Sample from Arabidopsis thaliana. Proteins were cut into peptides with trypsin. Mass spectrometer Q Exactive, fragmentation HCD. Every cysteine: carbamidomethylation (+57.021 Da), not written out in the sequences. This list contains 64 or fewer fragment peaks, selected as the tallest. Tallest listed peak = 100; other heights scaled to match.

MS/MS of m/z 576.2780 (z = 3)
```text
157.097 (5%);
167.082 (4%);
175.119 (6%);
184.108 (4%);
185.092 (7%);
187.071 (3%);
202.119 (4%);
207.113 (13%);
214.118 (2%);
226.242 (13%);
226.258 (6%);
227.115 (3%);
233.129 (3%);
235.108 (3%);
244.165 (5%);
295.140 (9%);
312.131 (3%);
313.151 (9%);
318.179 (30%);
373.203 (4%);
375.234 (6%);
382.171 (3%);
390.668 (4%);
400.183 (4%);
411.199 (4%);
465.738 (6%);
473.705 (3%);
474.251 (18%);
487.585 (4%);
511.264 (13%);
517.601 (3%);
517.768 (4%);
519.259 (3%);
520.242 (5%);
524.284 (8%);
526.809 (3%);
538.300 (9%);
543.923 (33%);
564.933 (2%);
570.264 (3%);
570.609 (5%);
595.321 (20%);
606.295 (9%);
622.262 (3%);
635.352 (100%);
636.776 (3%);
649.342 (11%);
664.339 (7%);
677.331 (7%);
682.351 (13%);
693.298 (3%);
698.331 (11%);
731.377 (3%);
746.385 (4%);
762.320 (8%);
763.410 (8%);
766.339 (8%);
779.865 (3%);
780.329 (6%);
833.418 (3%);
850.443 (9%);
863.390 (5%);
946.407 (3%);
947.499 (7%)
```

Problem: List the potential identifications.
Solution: VNS(ph)QLASPSQPYSLR (prob. 99%)

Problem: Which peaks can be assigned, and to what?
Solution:
internal-SP-CO 157.10
internal-SP-H2O 167.08
y1 175.12
internal-SP 185.09
b2 214.12
internal-PSQ-H2O 295.14
internal-PSQ 313.15
y5(2+) 318.18
y6-H2O(2+) 373.20
y3 375.23
internal-SPSQ 400.18
b4-H3PO4 411.20
y8-NH3(2+) 465.74
y8(2+) 474.25
y9(2+) 517.77
b5-H3PO4 524.28
y4 538.30
b6-H3PO4 595.32
b5 622.26
y5 635.35
b7-H3PO4 682.35
b6 693.30
y6-NH3 746.39
b7-H2O 762.32
y6 763.41
b7 780.33
y7-NH3 833.42
y7 850.44
b9-H2O 946.41
y8 947.50

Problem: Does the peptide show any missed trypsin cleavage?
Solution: Missed cleavages: none.

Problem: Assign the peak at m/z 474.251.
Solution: You are looking at y8(2+) at m/z 474.251, which corresponds to the last 8 residues (PSQPYSLR), charge 2+.

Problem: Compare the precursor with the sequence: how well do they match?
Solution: Expected m/z 576.2768; deviation +2.0 ppm.

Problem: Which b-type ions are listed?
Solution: b2, b5, b6 and b7.